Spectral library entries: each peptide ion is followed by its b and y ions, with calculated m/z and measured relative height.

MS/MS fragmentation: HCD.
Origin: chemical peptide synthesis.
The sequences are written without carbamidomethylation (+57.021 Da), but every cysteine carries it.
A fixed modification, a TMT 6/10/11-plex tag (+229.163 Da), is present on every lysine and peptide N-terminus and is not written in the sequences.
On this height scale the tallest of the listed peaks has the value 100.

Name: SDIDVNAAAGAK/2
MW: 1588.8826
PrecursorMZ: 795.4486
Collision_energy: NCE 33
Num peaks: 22
317.202 11 b1
376.276 38 y1
432.229 80 b2
447.313 16 y2
504.334 45 y3
545.313 18 b3
575.371 39 y4
646.409 29 y5
660.340 100 b4
717.446 21 y6
759.409 26 b5
831.489 35 y7
873.452 26 b6
930.557 35 y8
944.489 23 b7
1015.526 22 b8
1045.584 15 y9
1086.563 15 b9
1143.584 9 b10
1158.668 14 y10
1214.621 8 b11
1273.695 5 y11

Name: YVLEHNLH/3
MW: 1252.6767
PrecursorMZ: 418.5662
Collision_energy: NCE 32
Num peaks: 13
156.077 61 y1
260.635 35 y4(2+)
269.161 8 y2
383.204 19 y3
393.234 65 b1
436.247 28 b5(2+)
492.302 100 b2
493.269 26 b6(2+)
520.263 23 y4
549.811 4 b7(2+)
605.386 36 b3
649.305 6 y5
734.429 37 b4

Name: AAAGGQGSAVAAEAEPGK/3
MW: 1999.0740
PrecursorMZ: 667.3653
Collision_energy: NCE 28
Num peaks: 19
265.679 11 y3(2+)
376.276 8 y1
433.297 6 y2
443.282 2 b3
501.277 8 y8(2+)
530.350 100 y3
557.324 2 b5
659.393 18 y4
685.383 4 b6
730.430 14 y5
742.405 2 b7
829.437 5 b8
859.472 7 y6
900.474 12 b9
930.509 6 y7
999.542 12 b10
1001.547 8 y8
1070.579 6 b11
1141.616 3 b12

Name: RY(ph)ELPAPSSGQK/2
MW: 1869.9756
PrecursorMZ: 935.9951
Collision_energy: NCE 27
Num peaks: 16
376.276 45 y1
386.271 15 b1
504.334 11 y2
561.356 18 y3
629.301 7 b2
648.388 14 y4
735.420 6 y5
748.361 9 b11(2+)
758.344 52 b3
832.473 96 y6
871.428 100 b4
903.510 10 y7
1000.562 89 y8
1039.517 65 b6
1113.646 29 y9
1495.714 11 b11